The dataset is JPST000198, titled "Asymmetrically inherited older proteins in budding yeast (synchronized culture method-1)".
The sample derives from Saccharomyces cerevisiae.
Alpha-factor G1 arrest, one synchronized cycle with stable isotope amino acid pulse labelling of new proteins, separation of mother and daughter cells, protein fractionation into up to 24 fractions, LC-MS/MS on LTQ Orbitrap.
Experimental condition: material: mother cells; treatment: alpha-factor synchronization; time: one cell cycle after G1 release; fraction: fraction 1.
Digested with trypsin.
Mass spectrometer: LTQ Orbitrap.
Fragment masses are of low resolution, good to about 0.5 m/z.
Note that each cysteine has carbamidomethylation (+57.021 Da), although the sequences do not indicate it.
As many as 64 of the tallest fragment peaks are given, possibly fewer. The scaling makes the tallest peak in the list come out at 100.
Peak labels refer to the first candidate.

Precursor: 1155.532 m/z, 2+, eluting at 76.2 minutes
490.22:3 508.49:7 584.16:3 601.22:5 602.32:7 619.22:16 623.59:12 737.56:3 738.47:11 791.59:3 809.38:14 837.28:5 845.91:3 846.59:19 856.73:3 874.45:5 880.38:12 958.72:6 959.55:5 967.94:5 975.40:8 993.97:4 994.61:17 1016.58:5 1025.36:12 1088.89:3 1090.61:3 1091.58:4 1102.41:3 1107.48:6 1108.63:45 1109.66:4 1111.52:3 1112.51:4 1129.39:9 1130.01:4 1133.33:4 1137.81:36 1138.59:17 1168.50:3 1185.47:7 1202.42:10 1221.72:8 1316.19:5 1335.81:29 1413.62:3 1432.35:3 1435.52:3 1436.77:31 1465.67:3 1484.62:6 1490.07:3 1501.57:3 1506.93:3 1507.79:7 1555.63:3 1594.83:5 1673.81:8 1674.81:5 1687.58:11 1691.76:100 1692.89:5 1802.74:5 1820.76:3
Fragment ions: 508.49 -> y4 | 623.59 -> y5 | 738.47 -> y6 | 809.38 -> y7 | 880.38 -> y8 | 994.61 -> y9 | 1108.63 -> y10 | 1221.72 -> y11 | 1335.81 -> y12 | 1436.77 -> y13 | 1507.79 -> y14 | 1594.83 -> y15 | 1691.76 -> y16 | 846.59 -> y16++ | 1025.36 -> y19++ | 490.22 -> b4 | 619.22 -> b5 | 874.45 -> b8 | 975.40 -> b9 | 1202.42 -> b11 | 1501.57 -> b14 | 1687.58 -> b16 | 1802.74 -> b17 | 791.59 -> y7-H2O | 1090.61 -> y10-H2O | 1091.58 -> y10-NH3 | 1673.81 -> y16-H2O | 601.22 -> b5-H2O | 1185.47 -> b11-NH3 | 1413.62 -> b13-NH3 | 1484.62 -> b14-NH3 | 1555.63 -> b15-NH3 | 1109.66 -> y10 M+1 | 1692.89 -> y16 M+1
Match: MEDNEPSATNINNAADDTILR(+6.02)
Conf.: 0.99
Modified residues: a heavy SILAC label on R21 | Intensity explained: 72% | Bonds covered: 15 of 20 | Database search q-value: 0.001 | Protein's organism: Saccharomyces cerevisiae | Measured neutral mass: 2309.049 Da